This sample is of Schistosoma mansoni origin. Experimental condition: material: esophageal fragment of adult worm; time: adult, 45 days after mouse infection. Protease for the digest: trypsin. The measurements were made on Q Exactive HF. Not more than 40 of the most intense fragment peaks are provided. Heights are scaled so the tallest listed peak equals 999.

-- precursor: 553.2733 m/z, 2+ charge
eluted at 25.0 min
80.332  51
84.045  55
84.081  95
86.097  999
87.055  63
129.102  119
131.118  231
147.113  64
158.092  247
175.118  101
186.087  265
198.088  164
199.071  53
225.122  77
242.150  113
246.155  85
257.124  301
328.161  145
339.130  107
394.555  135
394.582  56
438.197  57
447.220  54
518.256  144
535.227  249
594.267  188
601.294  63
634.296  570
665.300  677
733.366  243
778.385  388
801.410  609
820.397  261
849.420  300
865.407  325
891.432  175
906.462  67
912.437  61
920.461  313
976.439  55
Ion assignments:
imm. L/I	86.10
a1	87.06
a2	158.09
y1	175.12
b2	186.09
b3	257.12
b4	328.16
y5	594.27
y6	665.30
y7	778.39
y8	849.42
y9	920.46
Top candidate: [Carbamidomethyl]-GAAAIAASC[Carbamidomethyl]TR
Match probability: 70%
Also possible: anything else (confidence 30%)